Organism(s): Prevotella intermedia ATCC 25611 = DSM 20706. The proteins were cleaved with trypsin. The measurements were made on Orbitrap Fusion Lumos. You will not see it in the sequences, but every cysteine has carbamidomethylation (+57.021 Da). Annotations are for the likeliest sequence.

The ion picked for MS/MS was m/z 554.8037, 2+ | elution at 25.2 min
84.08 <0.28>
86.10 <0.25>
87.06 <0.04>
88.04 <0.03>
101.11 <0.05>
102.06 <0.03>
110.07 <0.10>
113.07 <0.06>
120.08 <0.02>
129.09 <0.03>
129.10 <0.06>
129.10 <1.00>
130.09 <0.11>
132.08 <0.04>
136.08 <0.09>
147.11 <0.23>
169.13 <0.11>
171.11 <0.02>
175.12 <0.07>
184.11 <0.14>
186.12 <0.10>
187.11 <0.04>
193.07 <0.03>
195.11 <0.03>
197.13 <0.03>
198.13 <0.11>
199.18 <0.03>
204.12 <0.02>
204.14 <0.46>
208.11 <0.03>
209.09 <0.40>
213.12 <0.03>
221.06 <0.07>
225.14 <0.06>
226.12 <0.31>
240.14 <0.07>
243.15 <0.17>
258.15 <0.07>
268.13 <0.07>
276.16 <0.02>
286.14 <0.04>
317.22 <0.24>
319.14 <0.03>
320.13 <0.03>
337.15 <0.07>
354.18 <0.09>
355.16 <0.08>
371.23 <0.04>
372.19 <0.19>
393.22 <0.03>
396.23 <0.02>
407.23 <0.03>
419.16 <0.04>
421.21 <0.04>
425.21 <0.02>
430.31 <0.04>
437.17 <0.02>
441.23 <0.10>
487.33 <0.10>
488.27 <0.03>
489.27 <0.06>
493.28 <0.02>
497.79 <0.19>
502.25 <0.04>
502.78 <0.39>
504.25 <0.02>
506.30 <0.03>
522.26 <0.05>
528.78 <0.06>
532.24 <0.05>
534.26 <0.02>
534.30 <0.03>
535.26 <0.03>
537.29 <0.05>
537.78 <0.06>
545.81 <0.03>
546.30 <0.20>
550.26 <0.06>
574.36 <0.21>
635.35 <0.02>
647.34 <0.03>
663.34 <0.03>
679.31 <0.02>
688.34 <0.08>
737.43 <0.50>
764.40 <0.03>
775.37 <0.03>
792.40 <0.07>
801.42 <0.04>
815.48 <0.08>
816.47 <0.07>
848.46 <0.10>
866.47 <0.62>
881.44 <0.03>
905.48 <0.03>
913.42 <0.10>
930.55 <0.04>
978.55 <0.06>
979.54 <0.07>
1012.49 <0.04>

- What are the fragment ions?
  y1 +K at 147.11 | y2 +G at 204.14 | y3 +L at 317.22 | y4 +L at 430.31 | y5 +G at 487.33 | y6 +S at 574.36 | y7 +Y at 737.43 | y8 +E at 866.47 | y9++ +K at 497.79 | b2 +NK at 243.15 | b3 +E at 372.19 | b4 +Y at 535.26 | b6 +SG at 679.31 | b7 +L at 792.40 | b8 +L at 905.48 | y1-H2O at 129.10 | y1-NH3 at 130.09 | y2-H2O at 186.12 | y2-NH3 at 187.11 | y8-H2O at 848.46 | y9-NH3++ at 489.27 | b2-H2O at 225.14 | b2-NH3 at 226.12 | b3-H2O at 354.18 | b3-NH3 at 355.16 | b7-NH3 at 775.37 | a1 at 87.06 | a7 at 764.40 | parent-H2O++ at 545.81 | parent-NH3++ at 546.30 | GL internal at 171.11 | KE-H2O internal at 240.14 | KE internal at 258.15 | SGLL internal at 371.23 | KEY internal at 421.21 | EYSG internal at 437.17 | imm K-NH3 at 84.08 | imm L/I at 86.10 | imm K at 101.11 | imm E at 102.06 | imm Y at 136.08

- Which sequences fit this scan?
  NKEYSGLLGK
Probability correct: 0.99